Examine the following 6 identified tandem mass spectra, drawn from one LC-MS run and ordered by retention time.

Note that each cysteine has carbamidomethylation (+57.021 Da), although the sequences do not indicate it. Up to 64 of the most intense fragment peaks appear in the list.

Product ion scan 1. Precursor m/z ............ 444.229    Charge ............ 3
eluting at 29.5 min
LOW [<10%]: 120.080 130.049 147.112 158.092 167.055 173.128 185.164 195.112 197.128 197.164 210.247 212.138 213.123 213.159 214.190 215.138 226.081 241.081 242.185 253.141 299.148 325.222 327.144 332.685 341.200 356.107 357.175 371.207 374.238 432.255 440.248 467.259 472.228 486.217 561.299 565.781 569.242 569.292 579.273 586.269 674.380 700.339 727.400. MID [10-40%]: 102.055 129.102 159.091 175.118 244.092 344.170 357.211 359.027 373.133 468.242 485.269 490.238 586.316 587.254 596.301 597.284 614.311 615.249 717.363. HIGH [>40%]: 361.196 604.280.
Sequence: KIDQEINEWR [0.99]
Formula: C58H91N17O19; Theoretical neutral mass: 1329.6677 Da
Peak assignments: 102.055 immonium E, 158.092 y1-NH3+, 159.091 immonium W, 175.118 y1+, 214.190 a2+, 242.185 b2+, 244.092 internal DQ, 299.148 b5-NH3++, 344.170 y2-NH3+, 357.175 internal IDQ, 357.211 b3+, 361.196 y2+, 373.133 internal DQE, 467.259 b4-H2O+, 468.242 b4-NH3+, 472.228 y3-H2O+, 485.269 b4+, 486.217 internal IDQE, 490.238 y3+, 586.269 y4-H2O+, 586.316 a5+, 587.254 y4-NH3+, 596.301 b5-H2O+, 597.284 b5-NH3+, 604.280 y4+, 614.311 b5+, 700.339 y5-NH3+, 717.363 y5+, 727.400 b6+

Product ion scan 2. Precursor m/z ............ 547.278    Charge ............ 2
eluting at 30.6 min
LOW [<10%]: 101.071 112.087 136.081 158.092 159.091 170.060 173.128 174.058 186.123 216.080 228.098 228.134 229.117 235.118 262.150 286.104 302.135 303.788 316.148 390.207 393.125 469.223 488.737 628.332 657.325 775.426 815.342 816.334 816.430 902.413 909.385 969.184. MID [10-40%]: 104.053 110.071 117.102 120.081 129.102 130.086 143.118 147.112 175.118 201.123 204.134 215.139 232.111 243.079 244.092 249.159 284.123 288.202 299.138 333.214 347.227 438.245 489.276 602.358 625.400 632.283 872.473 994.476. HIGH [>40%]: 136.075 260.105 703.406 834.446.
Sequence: VCMTLVQSR [0.99]
Formula: C44H80N14O14S2; Theoretical neutral mass: 1092.5420 Da
Peak assignments: 101.071 immonium Q, 104.053 immonium M, 112.087 immonium R-NH3, 158.092 y1-NH3+, 175.118 y1+, 232.111 a2+, 260.105 b2+, 262.150 y2+, 390.207 y3+, 393.125 internal CMT, 488.737 y8-H2O++, 489.276 y4+, 602.358 y5+, 703.406 y6+, 816.430 y7-H2O+, 834.446 y7+, 902.413 b8-NH3+, 994.476 y8+

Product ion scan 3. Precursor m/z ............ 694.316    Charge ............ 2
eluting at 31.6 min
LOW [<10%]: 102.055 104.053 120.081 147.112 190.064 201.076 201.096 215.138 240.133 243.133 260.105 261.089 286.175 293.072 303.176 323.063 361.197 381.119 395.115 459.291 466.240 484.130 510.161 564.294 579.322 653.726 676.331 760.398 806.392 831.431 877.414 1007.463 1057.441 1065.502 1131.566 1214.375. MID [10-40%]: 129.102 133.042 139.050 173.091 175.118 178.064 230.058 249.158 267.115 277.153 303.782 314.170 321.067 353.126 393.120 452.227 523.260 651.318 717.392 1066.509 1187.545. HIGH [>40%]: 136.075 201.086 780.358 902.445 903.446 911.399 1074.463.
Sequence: AEIFM[Oxidation]EQGYQR [0.99]
Formula: C60H90N16O20S; Theoretical neutral mass: 1386.6238 Da
Peak assignments: 102.055 immonium E, 104.053 immonium M, 120.081 immonium F, 136.075 immonium Y, 173.091 a2+, 175.118 y1+, 201.086 b2+, 215.138 internal EI-CO, 243.133 internal EI, 286.175 a3+, 303.176 y2+, 314.170 b3+, 466.240 y3+, 523.260 y4+, 651.318 y5+, 780.358 y6+, 1057.441 y8-NH3+, 1074.463 y8+, 1187.545 y9+

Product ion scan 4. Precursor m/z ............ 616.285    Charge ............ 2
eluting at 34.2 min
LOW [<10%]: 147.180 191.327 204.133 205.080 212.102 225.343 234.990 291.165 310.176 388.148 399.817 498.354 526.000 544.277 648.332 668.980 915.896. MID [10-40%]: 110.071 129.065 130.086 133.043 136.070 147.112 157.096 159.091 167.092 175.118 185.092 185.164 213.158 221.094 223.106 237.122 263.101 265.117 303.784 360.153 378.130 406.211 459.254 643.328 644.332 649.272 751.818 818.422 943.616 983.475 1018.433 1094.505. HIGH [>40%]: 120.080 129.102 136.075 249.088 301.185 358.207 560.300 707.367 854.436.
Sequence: M[Oxidation]TEFFTTGPGK [0.99]
Formula: C55H82N12O18S; Theoretical neutral mass: 1230.5591 Da
Peak assignments: 120.080 immonium F, 129.102 y1-H2O+, 130.086 y1-NH3+, 147.112 y1+, 185.092 b2-CH4SO+, 204.133 y2+, 212.102 internal GPG, 221.094 a2+, 249.088 b2+, 301.185 y3+, 358.207 y4+, 378.130 b3+, 459.254 y5+, 560.300 y6+, 707.367 y7+, 854.436 y8+, 983.475 y9+

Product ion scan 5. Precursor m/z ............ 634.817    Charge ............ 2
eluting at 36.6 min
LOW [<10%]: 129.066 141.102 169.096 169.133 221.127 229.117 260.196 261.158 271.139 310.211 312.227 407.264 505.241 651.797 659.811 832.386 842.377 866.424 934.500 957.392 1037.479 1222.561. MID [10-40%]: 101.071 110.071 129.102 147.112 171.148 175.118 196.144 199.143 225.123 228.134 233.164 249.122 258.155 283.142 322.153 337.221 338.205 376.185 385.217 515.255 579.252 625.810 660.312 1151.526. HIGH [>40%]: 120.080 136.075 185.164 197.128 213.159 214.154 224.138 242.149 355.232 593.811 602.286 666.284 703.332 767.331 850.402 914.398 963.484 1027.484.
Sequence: QLLFTSGAEM[Oxidation]R [0.99]
Formula: C54H89N15O18S; Theoretical neutral mass: 1267.6231 Da
Peak assignments: 101.071 a1+, 120.080 immonium F, 129.066 internal GA, 175.118 y1+, 214.154 a2+, 221.127 internal FT-CO, 224.138 b2-H2O+, 225.123 b2-NH3+, 233.164 internal LF-CO, 242.149 b2+, 249.122 internal FT, 258.155 y2-CH4SO+, 261.158 internal LF, 322.153 y2+, 337.221 b3-H2O+, 338.205 b3-NH3+, 355.232 b3+, 505.241 y9-H2O++, 515.255 y5-CH4SO+, 579.252 y5+, 602.286 y6-CH4SO+, 625.810 prec-H2O++, 666.284 y6+, 703.332 y7-CH4SO+, 767.331 y7+, 850.402 y8-CH4SO+, 914.398 y8+, 963.484 y9-CH4SO+, 1027.484 y9+

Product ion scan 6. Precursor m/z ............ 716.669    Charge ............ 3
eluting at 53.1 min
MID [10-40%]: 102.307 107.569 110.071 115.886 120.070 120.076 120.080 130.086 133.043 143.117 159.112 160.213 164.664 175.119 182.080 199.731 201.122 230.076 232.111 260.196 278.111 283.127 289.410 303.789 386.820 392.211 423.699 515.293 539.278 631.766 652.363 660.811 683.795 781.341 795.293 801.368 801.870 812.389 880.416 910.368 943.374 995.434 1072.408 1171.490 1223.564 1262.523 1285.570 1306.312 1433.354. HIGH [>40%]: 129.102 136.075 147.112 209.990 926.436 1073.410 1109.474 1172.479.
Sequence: SVLHNDDVDNINCLFSGTK [0.99]
Formula: C90H142N26O33S; Theoretical neutral mass: 2146.9953 Da
Peak assignments: 110.071 immonium H, 120.080 immonium F, 129.102 y1-H2O+, 130.086 y1-NH3+, 133.043 immonium C(cam), 147.112 y1+, 159.112 a2+, 392.211 y4+, 539.278 y5+, 652.363 y6+, 781.341 b7+, 812.389 y7+, 880.416 b8+, 926.436 y8+, 995.434 b9+, 1109.474 b10+

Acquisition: This one is from Actinia fragacea. Proteome survey of the sea anemone Actinia fragacea, comparing the venomous nematocyst extract with four tissues (acrorhagi, tentacles, mesenteric filaments, column) and mucus secretion. Nematocysts were isolated from pooled tentacles of specimen batches, and tissues and mucus were dissected from three specimens, to catalogue toxins, antimicrobial peptides and other bioactive proteins. The proteins were cleaved with trypsin. MS instrument: Q Exactive HF | fragmentation: HCD.